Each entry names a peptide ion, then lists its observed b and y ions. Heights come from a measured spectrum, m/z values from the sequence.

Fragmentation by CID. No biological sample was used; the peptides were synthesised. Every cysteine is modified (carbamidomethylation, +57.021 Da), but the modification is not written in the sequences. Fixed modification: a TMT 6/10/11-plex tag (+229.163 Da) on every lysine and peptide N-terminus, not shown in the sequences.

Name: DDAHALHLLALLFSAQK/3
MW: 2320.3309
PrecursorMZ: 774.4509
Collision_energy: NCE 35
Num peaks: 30
331.705 1 y4^2
376.276 16 y1
460.224 2 b2
495.254 5 b7^2
504.334 28 y2
531.261 1 b3
551.796 16 b8^2
575.371 28 y3
608.338 22 b9^2
610.384 2 y9^2
643.856 64 b10^2
662.403 35 y4
700.398 77 b11^2
735.456 3 y11^2
739.357 5 b5
756.940 100 b12^2
791.998 5 y12^2
809.472 43 y5
830.475 55 b13^2
852.441 4 b6
873.991 31 b14^2
896.046 1 y14^2
909.509 9 b15^2
922.556 16 y6
931.564 1 y15^2
973.539 41 b16^2
989.500 1 b7
1035.640 7 y7
1106.677 6 y8
1219.761 4 y9

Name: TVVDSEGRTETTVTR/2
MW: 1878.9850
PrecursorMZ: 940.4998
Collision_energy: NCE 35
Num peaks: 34
331.218 6 b1
375.235 2 y3
404.214 1 y7^2
430.286 7 b2
476.283 1 y4
510.775 10 y9^2
529.355 7 b3
537.293 2 b8^2
577.330 30 y5
587.817 1 b9^2
618.813 45 y11^2
644.382 100 b4
652.338 3 b10^2
676.326 2 y12^2
706.373 4 y6
725.860 2 y13^2
731.414 6 b5
753.386 6 b12^2
775.394 11 y14^2
802.920 10 b13^2
807.421 10 y7
853.444 21 b14^2
860.456 21 b6
917.478 20 b7
963.522 1 y8
1020.543 22 y9
1073.579 3 b8
1149.586 2 y10
1174.627 7 b9
1236.618 81 y11
1303.669 23 b10
1404.717 1 b11
1604.833 2 b13
1705.881 12 b14

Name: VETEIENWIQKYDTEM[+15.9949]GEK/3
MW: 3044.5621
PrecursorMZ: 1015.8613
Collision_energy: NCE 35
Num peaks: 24
376.276 20 y1
458.281 20 b2
562.340 10 y3
688.371 20 b4
801.456 20 b5
851.940 20 y10^2
908.482 10 y11^2
915.014 40 b11^2
930.498 30 b6
939.465 40 y6
996.546 30 b12^2
1044.541 10 b7
1054.492 100 y7
1058.543 20 y13^2
1104.583 10 b14^2
1169.104 40 b15^2
1179.606 10 y15^2
1217.556 10 y8
1230.620 10 b8
1242.622 10 b16^2
1294.651 20 y17^2
1335.654 30 b18^2
1343.704 10 b9
1359.173 20 y18^2

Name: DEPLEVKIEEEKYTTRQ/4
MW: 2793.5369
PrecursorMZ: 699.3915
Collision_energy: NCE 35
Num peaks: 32
342.536 2 y6^3
345.197 18 b1
474.240 30 b2
505.273 2 y4
513.301 27 y6^2
571.292 5 b3
577.822 22 y7^2
628.359 5 y11^3
635.376 35 b7^2
642.343 35 y8^2
661.382 95 y12^3
668.336 12 y5
684.377 12 b4
691.918 8 b8^2
706.865 2 y9^2
709.743 22 b12^3
756.440 38 b9^2
763.407 15 y10^2
764.098 25 b13^3
774.442 100 y15^3
797.780 15 b14^3
813.419 35 b5
817.456 45 y16^3
820.961 38 b10^2
831.463 30 b15^3
883.497 8 b16^3
885.482 20 b11^2
912.488 8 b6
942.036 10 y11^2
991.570 8 y12^2
1112.633 2 y14^2
1154.637 2 y7

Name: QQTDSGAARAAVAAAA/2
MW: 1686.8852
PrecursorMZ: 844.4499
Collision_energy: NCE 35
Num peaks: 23
358.229 10 b1
386.227 10 y9^2
486.287 62 b2
572.799 33 b9^2
587.335 7 b3
601.810 21 y14^2
608.318 7 b10^2
643.836 10 b11^2
693.370 29 b12^2
700.410 5 y8
702.362 74 b4
728.889 71 b13^2
764.407 100 b14^2
771.447 12 y9
789.394 7 b5
799.926 81 b15^2
899.506 7 y11
917.453 10 b7
986.538 86 y12
988.490 10 b8
1101.565 7 y13
1202.612 10 y14
1330.671 10 y15

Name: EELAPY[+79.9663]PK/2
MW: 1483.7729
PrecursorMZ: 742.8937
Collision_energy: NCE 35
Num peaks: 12
359.213 5 b1
376.276 2 y1
473.328 16 y2
488.255 14 b2
601.339 33 b3
672.377 100 b4
716.358 3 y3
813.411 100 y4
884.448 22 y5
997.532 5 y6
1012.459 5 b6
1109.512 1 b7

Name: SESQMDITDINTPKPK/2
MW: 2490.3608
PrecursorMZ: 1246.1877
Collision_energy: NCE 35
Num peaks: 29
376.276 3 y1
446.245 5 b2
473.328 34 y2
533.277 7 b3
661.335 15 b4
736.448 1 y9^2
792.376 9 b5
792.990 8 y10^2
830.586 5 y3
907.403 100 b6
916.024 1 y12^2
927.639 76 y4
1010.027 18 b14^2
1020.487 26 b7
1023.569 4 y14^2
1028.687 32 y5
1088.090 2 y15^2
1121.535 16 b8
1142.730 30 y6
1236.562 23 b9
1255.814 29 y7
1349.646 25 b10
1370.841 12 y8
1463.689 24 b11
1471.888 16 y9
1564.736 20 b12
1584.973 28 y10
1700.000 5 y11
1831.040 4 y12

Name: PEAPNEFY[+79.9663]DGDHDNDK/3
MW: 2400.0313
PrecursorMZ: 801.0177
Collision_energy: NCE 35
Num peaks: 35
360.690 1 y4^2
376.276 44 y1
429.219 36 y5^2
456.266 28 b2
486.733 4 y6^2
491.303 11 y2
515.244 48 y7^2
527.303 26 b3
572.757 10 y8^2
605.346 38 y3
624.355 3 b4
694.272 10 y9^2
720.373 41 y4
738.398 16 b5
767.806 100 y10^2
832.327 5 y11^2
841.340 18 b12^2
857.431 11 y5
867.441 25 b6
889.349 10 y12^2
898.854 22 b13^2
937.875 22 y13^2
955.875 8 b14^2
972.458 4 y6
973.394 24 y14^2
1013.389 49 b15^2
1014.509 28 b7
1029.480 10 y7
1037.915 4 y15^2
1144.507 6 y8
1257.539 7 b8
1372.566 31 b9
1387.536 2 y9
1429.587 3 b10
1544.614 14 b11

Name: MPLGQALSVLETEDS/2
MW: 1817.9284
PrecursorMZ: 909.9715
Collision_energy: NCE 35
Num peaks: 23
350.119 3 y3
361.211 24 b1
451.167 17 y4
458.263 3 b2
571.348 16 b3
580.210 14 y5
628.369 2 b4
693.294 80 y6
756.428 16 b5
792.362 28 y7
827.465 17 b6
879.394 54 y8
940.549 60 b7
992.478 9 y9
1027.581 26 b8
1063.515 7 y10
1126.649 100 b9
1191.574 4 y11
1239.733 43 b10
1248.595 7 y12
1368.776 25 b11
1458.732 22 y14
1469.823 7 b12